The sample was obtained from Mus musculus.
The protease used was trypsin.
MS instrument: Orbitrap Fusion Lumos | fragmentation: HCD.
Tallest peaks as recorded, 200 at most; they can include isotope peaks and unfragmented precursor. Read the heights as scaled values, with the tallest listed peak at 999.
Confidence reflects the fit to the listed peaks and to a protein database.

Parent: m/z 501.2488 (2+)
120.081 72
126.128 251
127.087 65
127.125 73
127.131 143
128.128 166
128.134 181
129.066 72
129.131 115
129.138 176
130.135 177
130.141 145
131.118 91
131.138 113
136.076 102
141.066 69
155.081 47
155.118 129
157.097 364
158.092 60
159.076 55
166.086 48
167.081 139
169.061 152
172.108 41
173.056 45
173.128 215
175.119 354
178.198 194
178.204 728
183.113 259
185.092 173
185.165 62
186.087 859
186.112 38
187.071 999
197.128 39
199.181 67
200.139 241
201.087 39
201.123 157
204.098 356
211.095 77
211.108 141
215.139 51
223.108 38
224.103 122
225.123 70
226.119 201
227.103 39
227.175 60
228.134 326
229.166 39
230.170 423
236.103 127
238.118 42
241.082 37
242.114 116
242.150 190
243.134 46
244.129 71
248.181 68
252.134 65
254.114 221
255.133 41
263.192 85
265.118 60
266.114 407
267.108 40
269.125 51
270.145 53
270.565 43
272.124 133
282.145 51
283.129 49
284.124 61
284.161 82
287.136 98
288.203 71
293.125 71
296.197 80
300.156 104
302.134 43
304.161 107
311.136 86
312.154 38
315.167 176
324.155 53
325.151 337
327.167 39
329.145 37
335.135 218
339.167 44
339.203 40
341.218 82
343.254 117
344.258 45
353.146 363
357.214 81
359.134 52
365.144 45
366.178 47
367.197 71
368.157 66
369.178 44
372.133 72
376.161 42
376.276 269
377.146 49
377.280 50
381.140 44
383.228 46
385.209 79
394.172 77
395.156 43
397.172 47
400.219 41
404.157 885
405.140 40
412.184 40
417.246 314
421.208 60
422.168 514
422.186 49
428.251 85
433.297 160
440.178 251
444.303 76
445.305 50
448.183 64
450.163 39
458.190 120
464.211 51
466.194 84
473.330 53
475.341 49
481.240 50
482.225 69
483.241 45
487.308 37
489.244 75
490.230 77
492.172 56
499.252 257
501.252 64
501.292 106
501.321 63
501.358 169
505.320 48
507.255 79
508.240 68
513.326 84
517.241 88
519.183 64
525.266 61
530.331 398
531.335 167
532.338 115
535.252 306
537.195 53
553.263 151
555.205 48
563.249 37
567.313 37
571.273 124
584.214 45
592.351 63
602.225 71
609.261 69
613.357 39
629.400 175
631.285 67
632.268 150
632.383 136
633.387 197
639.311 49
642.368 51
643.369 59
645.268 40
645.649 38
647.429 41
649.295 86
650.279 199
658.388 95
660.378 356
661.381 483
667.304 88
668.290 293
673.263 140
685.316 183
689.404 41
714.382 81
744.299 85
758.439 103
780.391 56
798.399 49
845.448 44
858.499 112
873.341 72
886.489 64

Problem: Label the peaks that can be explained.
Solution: 204.098: y2, 187.071: b2, 284.124: b3, 458.190: b5, 571.273: b6, 685.316: b7, 798.399: b8, 186.087: y2-H2O, 300.156: y3-NH3, 169.061: b2-H2O, 266.114: b3-H2O, 353.146: b4-H2O, 440.178: b5-H2O, 553.263: b6-H2O, 667.304: b7-H2O, 668.290: b7-NH3, 780.391: b8-H2O, 159.076: a2, 501.252: parent++, 126.128: reporter, 127.125: reporter, 127.131: reporter, 128.128: reporter, 128.134: reporter, 129.131: reporter, 129.138: reporter, 130.135: reporter, 130.141: reporter, 131.138: reporter

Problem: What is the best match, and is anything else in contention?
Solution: EGPSSLNLQG, very strong